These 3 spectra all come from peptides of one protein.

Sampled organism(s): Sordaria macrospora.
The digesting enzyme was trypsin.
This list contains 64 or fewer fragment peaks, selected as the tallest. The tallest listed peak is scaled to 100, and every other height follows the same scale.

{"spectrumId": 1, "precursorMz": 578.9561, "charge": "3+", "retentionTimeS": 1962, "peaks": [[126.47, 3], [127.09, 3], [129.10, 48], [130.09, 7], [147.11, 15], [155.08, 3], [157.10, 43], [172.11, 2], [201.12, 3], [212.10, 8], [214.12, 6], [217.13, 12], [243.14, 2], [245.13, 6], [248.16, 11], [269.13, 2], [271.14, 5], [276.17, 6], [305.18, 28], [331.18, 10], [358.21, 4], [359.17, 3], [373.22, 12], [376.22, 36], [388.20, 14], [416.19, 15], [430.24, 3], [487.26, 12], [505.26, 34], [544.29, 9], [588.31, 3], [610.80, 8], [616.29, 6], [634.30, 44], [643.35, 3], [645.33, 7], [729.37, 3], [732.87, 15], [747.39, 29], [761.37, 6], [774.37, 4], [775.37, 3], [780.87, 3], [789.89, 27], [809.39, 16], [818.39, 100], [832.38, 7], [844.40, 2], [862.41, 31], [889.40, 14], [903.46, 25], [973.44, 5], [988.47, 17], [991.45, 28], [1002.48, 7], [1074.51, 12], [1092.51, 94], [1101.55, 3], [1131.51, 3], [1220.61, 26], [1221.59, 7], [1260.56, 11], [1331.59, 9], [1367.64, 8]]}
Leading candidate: VGGGPFKTEDLEEAGTK, confident, 99%
Identified fragments: 127.09 [internal GP-CO], 129.10 [a2], 130.09 [y1-NH3], 147.11 [y1], 155.08 [internal GP], 157.10 [b2], 212.10 [internal GGP], 214.12 [b3], 217.13 [internal PF-CO], 243.14 [a4], 245.13 [internal PF], 248.16 [y2], 269.13 [internal GGGP], 271.14 [b4], 276.17 [internal FK], 305.18 [y3], 358.21 [y4-H2O], 373.22 [internal PFK], 376.22 [y4], 430.24 [internal GPFK], 505.26 [y5], 610.80 [y11++], 616.29 [y6-H2O], 634.30 [y6], 643.35 [b7], 732.87 [y13++], 747.39 [y7], 761.37 [y14++], 780.87 [y15-H2O++], 789.89 [y15++], 809.39 [y16-H2O++], 818.39 [y16++], 844.40 [y8-H2O], 862.41 [y8], 973.44 [y9-H2O], 988.47 [b10], 991.45 [y9], 1092.51 [y10], 1101.55 [b11], 1220.61 [y11]

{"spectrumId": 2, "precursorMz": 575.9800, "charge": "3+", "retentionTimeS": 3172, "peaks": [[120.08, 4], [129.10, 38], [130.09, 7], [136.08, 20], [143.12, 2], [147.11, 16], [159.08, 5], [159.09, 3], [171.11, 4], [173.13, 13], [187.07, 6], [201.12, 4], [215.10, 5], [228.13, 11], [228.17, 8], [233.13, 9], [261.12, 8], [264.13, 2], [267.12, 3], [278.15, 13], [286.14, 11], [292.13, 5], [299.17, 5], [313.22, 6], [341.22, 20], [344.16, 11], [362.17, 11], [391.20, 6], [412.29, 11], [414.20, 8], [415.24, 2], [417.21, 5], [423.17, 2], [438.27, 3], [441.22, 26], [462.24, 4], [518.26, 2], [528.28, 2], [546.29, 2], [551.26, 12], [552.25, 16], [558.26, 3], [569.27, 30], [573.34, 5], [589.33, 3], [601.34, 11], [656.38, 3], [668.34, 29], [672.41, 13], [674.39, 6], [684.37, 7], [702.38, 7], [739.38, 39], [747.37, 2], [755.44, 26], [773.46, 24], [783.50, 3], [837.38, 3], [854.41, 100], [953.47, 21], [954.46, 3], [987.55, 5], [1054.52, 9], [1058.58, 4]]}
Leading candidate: VKLAPYTVDAVQYMK, confident, 99%
Identified fragments: 129.10 [y1-H2O], 130.09 [y1-NH3], 136.08 [Y immonium], 143.12 [internal AV-CO], 147.11 [y1], 159.08 [internal DA-CO], 171.11 [internal AV], 173.13 [internal TV-CO], 187.07 [internal DA], 201.12 [internal TV], 215.10 [internal VD], 228.13 [internal VQ], 228.17 [b2], 261.12 [y2-NH3], 264.13 [internal QY-CO], 278.15 [y2], 286.14 [internal VDA], 292.13 [internal QY], 299.17 [internal AVQ], 313.22 [internal KLA], 344.16 [internal PYT-H2O], 362.17 [internal PYT], 391.20 [internal VQY], 412.29 [b4], 414.20 [internal DAVQ], 423.17 [internal QYM], 441.22 [y3], 462.24 [internal AVQY], 551.26 [y4-H2O], 552.25 [y4-NH3], 569.27 [y4], 668.34 [y5], 672.41 [b6], 739.38 [y6], 755.44 [b7-H2O], 773.46 [b7], 837.38 [y7-NH3], 854.41 [y7], 953.47 [y8], 987.55 [b9], 1054.52 [y9], 1058.58 [b10]

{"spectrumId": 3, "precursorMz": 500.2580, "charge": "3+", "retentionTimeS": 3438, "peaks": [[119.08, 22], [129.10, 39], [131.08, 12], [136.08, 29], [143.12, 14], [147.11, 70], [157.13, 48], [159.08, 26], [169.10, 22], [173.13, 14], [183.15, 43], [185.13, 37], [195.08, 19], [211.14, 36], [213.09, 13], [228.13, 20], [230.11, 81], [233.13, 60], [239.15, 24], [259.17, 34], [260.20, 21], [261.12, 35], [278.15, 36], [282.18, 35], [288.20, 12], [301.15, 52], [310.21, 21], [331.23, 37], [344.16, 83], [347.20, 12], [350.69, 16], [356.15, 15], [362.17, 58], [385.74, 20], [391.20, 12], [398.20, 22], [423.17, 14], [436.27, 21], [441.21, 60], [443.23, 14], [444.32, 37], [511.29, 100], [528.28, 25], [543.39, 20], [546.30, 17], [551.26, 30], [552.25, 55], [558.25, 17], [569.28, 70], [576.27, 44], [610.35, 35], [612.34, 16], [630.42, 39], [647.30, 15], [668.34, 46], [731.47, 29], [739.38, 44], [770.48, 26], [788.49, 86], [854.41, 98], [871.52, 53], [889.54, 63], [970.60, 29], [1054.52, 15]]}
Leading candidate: LAPYTVDAVQYMK, confident, 99%
Identified fragments: 129.10 [y1-H2O], 136.08 [Y immonium], 147.11 [y1], 157.13 [a2], 185.13 [b2], 261.12 [y2-NH3], 278.15 [y2], 282.18 [b3], 344.16 [internal PYT-H2O], 362.17 [internal PYT], 391.20 [internal VQY], 423.17 [internal QYM], 441.21 [y3], 528.28 [b5-H2O], 546.30 [b5], 551.26 [y4-H2O], 552.25 [y4-NH3], 569.28 [y4], 576.27 [internal PYTVD], 647.30 [internal PYTVDA], 668.34 [y5], 739.38 [y6], 854.41 [y7], 1054.52 [y9]

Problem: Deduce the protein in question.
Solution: Adenylosuccinate synthetase (SMACR_09309, A0A8S8ZKW7).

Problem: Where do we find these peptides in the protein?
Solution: VKLAPYTVDAVQYMK (192-206), LAPYTVDAVQYMK (194-206), VGGGPFKTEDLEEAGTK (270-286).

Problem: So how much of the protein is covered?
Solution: 32 of 430 residues; coverage 7%.